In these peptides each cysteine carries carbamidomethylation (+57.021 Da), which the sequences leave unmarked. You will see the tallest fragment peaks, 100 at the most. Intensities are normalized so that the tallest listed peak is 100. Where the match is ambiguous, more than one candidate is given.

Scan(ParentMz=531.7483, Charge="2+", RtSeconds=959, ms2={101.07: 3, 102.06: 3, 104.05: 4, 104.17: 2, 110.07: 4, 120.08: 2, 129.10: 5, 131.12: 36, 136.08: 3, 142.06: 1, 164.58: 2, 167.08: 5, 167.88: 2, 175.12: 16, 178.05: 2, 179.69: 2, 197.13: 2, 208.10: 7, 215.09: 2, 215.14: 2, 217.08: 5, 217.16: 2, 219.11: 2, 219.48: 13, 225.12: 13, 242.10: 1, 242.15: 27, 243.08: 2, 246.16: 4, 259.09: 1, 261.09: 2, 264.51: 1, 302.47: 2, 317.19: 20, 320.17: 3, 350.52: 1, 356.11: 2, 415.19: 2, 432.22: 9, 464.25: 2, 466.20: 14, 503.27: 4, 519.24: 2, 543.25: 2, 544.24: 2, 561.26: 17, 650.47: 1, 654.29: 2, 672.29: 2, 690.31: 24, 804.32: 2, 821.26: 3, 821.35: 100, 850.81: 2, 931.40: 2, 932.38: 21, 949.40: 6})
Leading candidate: LQMEEDAAR
Posterior probability: 0.99
Other candidates: none in contention
Mods: none
Elemental formula: C42H71N13O17S
Calculated monoisotopic mass: 1061.4812 Da
Error: +0.8 ppm
Cleavages seen: 8 of 8
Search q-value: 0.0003
Species: Homo sapiens
Measured neutral mass: 1061.482 Da
Marked peaks: Imm-Q (101.07), Imm-E (102.06), Imm-M (104.05), y1 (175.12), b2-NH3 (225.12), b2 (242.15), int. ME-H2O (243.08), y2 (246.16), int. EE (259.09), int. ME (261.09), y3 (317.19), y4-NH3 (415.19), y4 (432.22), y8-H2O^2 (466.20), y5-H2O (543.25), y5-NH3 (544.24), y5 (561.26), y6-H2O (672.29), y6 (690.31), y7-NH3 (804.32), y7 (821.35), y8-H2O (931.40), y8-NH3 (932.38), y8 (949.40)

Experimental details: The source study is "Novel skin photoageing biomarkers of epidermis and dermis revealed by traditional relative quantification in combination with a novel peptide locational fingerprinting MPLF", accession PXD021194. The material is from Homo sapiens. Recorded for this sample: material: skin epidermis. The protease here was trypsin. Instrument and fragmentation method: Q Exactive, HCD.